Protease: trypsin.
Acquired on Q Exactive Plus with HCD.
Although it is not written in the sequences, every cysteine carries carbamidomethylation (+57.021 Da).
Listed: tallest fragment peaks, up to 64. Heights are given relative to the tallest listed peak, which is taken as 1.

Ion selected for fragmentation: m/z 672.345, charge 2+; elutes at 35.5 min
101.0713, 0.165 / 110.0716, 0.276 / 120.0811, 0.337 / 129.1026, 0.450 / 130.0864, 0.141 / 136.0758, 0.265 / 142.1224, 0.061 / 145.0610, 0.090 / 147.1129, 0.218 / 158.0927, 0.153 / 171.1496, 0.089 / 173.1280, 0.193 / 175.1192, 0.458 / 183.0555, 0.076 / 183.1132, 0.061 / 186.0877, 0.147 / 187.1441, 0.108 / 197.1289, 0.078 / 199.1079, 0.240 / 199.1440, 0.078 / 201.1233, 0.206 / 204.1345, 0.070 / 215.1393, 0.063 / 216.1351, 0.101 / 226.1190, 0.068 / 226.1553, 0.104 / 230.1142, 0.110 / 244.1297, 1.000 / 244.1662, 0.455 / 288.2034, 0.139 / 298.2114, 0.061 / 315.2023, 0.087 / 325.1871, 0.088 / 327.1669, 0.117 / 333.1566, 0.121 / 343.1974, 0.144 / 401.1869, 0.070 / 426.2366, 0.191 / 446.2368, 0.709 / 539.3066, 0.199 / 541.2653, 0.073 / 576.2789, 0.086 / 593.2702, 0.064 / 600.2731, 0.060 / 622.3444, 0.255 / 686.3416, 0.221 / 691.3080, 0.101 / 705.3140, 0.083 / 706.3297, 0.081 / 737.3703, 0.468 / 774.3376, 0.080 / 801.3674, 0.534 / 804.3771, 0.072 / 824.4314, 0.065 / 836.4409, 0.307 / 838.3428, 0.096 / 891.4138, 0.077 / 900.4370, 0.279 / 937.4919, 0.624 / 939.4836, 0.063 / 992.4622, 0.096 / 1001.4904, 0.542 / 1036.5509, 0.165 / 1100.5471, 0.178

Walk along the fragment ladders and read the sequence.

Given a precursor m/z of 672.345 and a charge of 2+, the neutral mass equals 1342.675 Da.

y-ion ladder, read starting at the C-terminus, from H2O plus a proton (19.018):
y1 175.1192: +156.1014 = R
y2 288.2034: +113.0842 = L/I
y 539.3066: +251.1032 = a gap that fits H + N (order open)
y 686.3416: +147.0350 = M(+15.99)
y 801.3674: +115.0258 = D
y 900.4370: +99.0696 = V
y 1001.4904: +101.0534 = T
y 1100.5471: +99.0567 = V
From the final y ion to the whole peptide (MH+): 243.14 = a gap that fits D + K, or R + S (order open)

b ladder (N-terminus first), start = proton (1.007):
b2 145.0610: +144.0537 = a gap that fits G + S (order open)
b3 244.1297: +99.0687 = V
b4 343.1974: +99.0677 = V

What the steps support is (144.0537 Da)VVTVDM(ox)(251.1032 Da)LR; they leave the rest open. I and L are not distinguished.

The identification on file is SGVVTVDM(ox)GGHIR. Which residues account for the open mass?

144.0537 Da is SG, whose residues add up to 144.053.
251.1032 Da is GGH, whose residues add up to 251.102.
Total: 1342.666 Da calculated, 1342.675 Da from the precursor.

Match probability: 99%
Peaks accounted for:
110.0716  immonium H
145.0610  b2
158.0927  y1-NH3
175.1192  y1
216.1351  a3
226.1190  b3-H2O
244.1297  b3
288.2034  y2
315.2023  a4
325.1871  b4-H2O
343.1974  b4
401.1869  y7^2
426.2366  b5-H2O
539.3066  y5
576.2789  b12-H2O^2
622.3444  y6-CH4SO
686.3416  y6
737.3703  y7-CH4SO
801.3674  y7
836.4409  y8-CH4SO
900.4370  y8
937.4919  y9-CH4SO
1001.4904  y9
1036.5509  y10-CH4SO
1100.5471  y10